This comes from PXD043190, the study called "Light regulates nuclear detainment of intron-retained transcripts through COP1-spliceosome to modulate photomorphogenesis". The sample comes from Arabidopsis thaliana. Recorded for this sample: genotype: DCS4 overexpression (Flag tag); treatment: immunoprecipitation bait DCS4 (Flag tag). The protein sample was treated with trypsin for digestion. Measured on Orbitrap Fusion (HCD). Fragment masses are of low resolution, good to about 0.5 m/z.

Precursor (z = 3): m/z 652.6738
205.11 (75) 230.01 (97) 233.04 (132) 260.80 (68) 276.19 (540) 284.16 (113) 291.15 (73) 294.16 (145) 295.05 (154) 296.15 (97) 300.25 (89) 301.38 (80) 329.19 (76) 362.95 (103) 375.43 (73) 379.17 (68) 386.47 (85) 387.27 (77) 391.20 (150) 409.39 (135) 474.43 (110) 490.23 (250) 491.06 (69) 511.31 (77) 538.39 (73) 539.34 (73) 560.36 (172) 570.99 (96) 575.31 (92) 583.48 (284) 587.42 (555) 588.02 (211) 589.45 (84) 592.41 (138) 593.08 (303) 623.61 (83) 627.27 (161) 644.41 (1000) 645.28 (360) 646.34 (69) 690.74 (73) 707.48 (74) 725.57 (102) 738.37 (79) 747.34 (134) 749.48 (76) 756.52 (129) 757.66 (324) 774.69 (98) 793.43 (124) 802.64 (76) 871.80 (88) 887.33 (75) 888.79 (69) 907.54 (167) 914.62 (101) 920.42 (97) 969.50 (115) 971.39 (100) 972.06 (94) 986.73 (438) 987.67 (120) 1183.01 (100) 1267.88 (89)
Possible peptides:
1. IFNVLGEPVDN[Deamidated]LGPVDTR, 0.50
2. IFN[Deamidated]VLGEPVDNLGPVDTR, 0.35
3. another sequence or form, 0.15
The site of the modification is ambiguous.
Protein's organism: Arabidopsis thaliana
Peak identities (best match): 276.19 -> y2, 391.20 -> y3, 490.23 -> y4, 757.66 -> y7, 379.17 -> y7²⁺, 592.41 -> y11²⁺, 375.43 -> b3, 474.43 -> b4, 583.48 -> y11-H2O²⁺, 756.52 -> b7-NH3, 774.69 -> b15-H2O²⁺, 294.16 -> y5²⁺ or b5²⁺, 587.42 -> b5 or y5, 644.41 -> y6 or b6, 969.50 -> b9 or y9-H2O, 491.06 -> y4 13C